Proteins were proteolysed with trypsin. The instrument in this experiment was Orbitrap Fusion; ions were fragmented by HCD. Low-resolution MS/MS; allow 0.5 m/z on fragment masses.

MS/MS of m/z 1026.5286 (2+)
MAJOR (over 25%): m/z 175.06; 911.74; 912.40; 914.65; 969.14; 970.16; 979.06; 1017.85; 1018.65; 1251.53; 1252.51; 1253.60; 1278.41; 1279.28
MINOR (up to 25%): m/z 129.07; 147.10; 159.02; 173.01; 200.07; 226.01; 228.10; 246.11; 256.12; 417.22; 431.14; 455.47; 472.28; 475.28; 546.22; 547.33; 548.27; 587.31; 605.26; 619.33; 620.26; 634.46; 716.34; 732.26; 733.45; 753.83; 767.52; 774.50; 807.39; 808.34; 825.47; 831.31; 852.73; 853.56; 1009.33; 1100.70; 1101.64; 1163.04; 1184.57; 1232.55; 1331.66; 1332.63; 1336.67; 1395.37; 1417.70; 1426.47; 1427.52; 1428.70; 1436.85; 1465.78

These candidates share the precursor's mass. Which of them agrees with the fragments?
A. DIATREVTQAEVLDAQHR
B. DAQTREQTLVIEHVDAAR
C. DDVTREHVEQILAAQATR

Answer: C
b and y ions matched: 6 for A, 4 for B and 15 for C.

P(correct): 0.99
Fragment assignments:
  175.06 y1
  431.14 b4
  475.28 y4
  546.22 y5
  587.31 b5
  605.26 b10^2
  716.34 b6
  753.83 b13^2
  825.47 a7 or y8-H2O
  853.56 b7 or b15^2
  911.74 y16^2
  969.14 y17^2
  1017.85 parent-H2O^2
  1100.70 y10
  1336.67 y12
  1417.70 b12-H2O
  1465.78 y13